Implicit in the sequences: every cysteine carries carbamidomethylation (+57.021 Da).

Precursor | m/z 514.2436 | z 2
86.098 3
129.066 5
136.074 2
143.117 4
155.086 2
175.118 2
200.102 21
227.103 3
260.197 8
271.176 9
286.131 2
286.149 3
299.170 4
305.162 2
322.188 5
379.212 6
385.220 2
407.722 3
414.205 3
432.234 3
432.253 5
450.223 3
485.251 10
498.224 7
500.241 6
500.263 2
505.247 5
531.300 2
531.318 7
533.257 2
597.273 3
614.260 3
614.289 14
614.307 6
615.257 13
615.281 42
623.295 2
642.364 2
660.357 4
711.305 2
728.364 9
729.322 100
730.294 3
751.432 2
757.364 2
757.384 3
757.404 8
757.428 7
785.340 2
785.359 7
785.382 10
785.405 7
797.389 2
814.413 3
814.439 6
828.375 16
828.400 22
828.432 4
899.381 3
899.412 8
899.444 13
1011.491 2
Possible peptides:
1. GAAVDEYFR (secure)
Modifications: none
Calculated mass: 1026.4771 Da
Precursor mass error: -4.3 ppm
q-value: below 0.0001
Protein: Histone-arginine methyltransferase CARM1 (CARM1, Q86X55)
Location: 328-336
Neutral mass: 1026.473 Da
Matched peaks:
86.098 3 ?
129.066 5 b2
136.074 2 Y immonium
143.117 4 ?
155.086 2 ?
175.118 2 y1
200.102 21 b3
227.103 3 ?
260.197 8 ?
271.176 9 a4
286.131 2 ?
286.149 3 ?
299.170 4 b4
305.162 2 y2-NH3
322.188 5 y2
379.212 6 ?
385.220 2 ?
407.722 3 ?
414.205 3 b5
432.234 3 ?
432.253 5 ?
450.223 3 y7²⁺
485.251 10 y3
498.224 7 ?
500.241 6 ?
500.263 2 ?
505.247 5 precursor-H2O²⁺
531.300 2 ?
531.318 7 ?
533.257 2 ?
597.273 3 y4-NH3
614.260 3 ?
614.289 14 y4
614.307 6 ?
615.257 13 ?
615.281 42 ?
623.295 2 ?
642.364 2 ?
660.357 4 ?
711.305 2 y5-H2O
728.364 9 ?
729.322 100 y5
730.294 3 ?
751.432 2 ?
757.364 2 ?
757.384 3 ?
757.404 8 ?
757.428 7 ?
785.340 2 ?
785.359 7 ?
785.382 10 ?
785.405 7 ?
797.389 2 ?
814.413 3 ?
814.439 6 ?
828.375 16 ?
828.400 22 y6
828.432 4 ?
899.381 3 ?
899.412 8 y7
899.444 13 ?
1011.491 2 ?

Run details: The sample was sourced from Homo sapiens. The sample: strain: 414C2 induced pluripotent stem cell line; material: cells. Protease for the digest: trypsin. Instrument of acquisition: TripleTOF 5600.